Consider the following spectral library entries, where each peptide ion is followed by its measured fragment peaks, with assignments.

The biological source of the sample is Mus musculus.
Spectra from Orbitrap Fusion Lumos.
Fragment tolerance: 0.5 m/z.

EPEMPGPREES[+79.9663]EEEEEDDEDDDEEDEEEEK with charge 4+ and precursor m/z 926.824
130.14	14	?
136.09	23	?
147.03	13	y1
152.03	26	?
181.00	13	?
185.02	22	?
199.11	18	a2
209.13	22	b2-H2O
217.03	21	?
227.11	32	b2
231.00	23	?
241.10	29	?
245.13	47	?
258.18	30	?
259.09	32	y2-NH3
276.17	22	y2
310.11	17	?
328.13	16	a3
329.98	14	?
338.12	100	b3-H2O
338.92	20	?
341.98	22	?
356.06	20	b3
358.04	15	?
374.07	18	?
387.05	24	?
388.04	14	?
389.09	13	?
393.09	23	?
394.05	16	?
405.29	19	y3
457.12	17	?
471.10	25	?
497.26	25	?
503.09	14	?
527.01	14	?
534.18	23	y4
561.50	13	?
569.34	15	?
595.67	18	?
626.69	23	?
645.22	14	y5-H2O
663.18	13	y5
666.47	13	?
675.92	13	b12-H3PO4++
725.88	14	?
778.29	49	y6
779.19	33	?
829.41	29	?
840.67	16	?
869.99	19	?
878.29	25	?
889.28	14	y7-H2O
907.32	45	y7
908.32	26	y7 13C
918.40	17	b15++
993.31	16	?
995.44	18	a9
1036.34	21	y8
1106.62	13	?
1151.28	24	y9
1204.48	13	?
1266.11	19	?
1381.39	14	y11
Probability: 0.99

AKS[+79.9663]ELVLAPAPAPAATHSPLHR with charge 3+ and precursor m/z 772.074
129.05	57	?
141.09	31	?
169.04	74	?
175.02	53	y1
200.07	32	b2
213.13	30	y3++
226.10	31	?
238.23	39	?
240.10	54	?
386.12	31	?
399.12	32	?
411.28	38	b7++
479.06	34	?
486.05	39	?
495.15	46	b9++ or y9++
507.00	37	?
520.31	32	?
522.19	31	y4
543.67	100	?
544.47	37	?
545.29	35	?
548.79	43	?
550.67	31	?
553.98	31	?
555.76	32	?
561.72	31	?
582.10	37	?
592.17	49	?
593.24	42	?
600.57	41	?
609.21	64	y5
610.29	86	b6-H3PO4
611.25	33	b6-H3PO4 13C
618.68	91	?
625.20	31	?
627.91	86	y12++
644.60	37	?
649.07	35	?
650.65	82	?
652.48	47	?
655.65	33	?
663.03	30	?
676.23	41	?
683.52	33	?
712.23	59	y14++
723.40	67	?
734.19	31	b15++
740.40	30	?
747.45	37	y15++
754.47	50	?
826.54	35	?
847.24	44	y7
878.41	30	?
917.79	34	?
926.82	40	?
948.42	33	?
975.33	51	?
1086.44	56	y10
1087.27	72	?
1102.51	32	?
1199.67	56	?
1200.52	33	?
1254.55	43	y12
1255.57	45	?
Probability: 0.99